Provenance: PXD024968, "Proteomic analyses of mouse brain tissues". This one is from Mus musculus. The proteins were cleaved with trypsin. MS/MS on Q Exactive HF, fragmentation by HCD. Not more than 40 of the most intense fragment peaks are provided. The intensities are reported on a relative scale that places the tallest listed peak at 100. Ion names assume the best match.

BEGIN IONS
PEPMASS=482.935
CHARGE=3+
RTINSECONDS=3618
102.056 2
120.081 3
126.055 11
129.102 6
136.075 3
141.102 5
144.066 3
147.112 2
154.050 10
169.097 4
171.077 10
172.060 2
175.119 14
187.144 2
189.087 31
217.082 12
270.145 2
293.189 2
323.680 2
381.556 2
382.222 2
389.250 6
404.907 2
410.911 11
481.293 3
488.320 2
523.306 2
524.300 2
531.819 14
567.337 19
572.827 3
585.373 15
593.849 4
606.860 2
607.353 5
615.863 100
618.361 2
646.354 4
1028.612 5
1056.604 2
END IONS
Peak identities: none made
Match: no confident match